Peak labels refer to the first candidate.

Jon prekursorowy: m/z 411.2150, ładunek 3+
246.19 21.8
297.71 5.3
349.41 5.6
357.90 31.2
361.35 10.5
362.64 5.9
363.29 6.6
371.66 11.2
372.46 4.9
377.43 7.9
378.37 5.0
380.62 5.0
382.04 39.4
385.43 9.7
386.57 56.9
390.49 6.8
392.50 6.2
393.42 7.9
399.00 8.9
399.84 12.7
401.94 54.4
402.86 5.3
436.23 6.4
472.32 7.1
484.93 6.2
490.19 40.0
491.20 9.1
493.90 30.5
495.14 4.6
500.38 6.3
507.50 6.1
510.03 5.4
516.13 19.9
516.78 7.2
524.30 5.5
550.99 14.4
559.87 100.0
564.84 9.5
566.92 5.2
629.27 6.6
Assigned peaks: 246.19 y2; 361.35 y3; 490.19 y4; 516.13 y9(2+); 559.87 y10(2+); 629.27 b6; 371.66 b7(2+); 436.23 b8(2+); 493.90 b9(2+); 550.99 y10-18(2+); 491.20 y4+i
Putative IDs:
- ISKENGLEDAR, probability 99%
Monoisotopic mass: 1230.6204 Da; Backbone bonds with an ion: 6 of 10; Precursor neutral mass: 1230.623 Da; Stretches of unproven order: K3-G6, A10-R11

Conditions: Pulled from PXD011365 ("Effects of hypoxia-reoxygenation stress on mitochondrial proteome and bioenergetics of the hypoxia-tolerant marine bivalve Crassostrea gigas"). organism=Magallana gigas. Sample details: material: gill mitochondria; extract: phosphoprotein-enriched mitochondrial proteins. The digestion used trypsin. Fragment masses are of low resolution, good to about 0.5 m/z.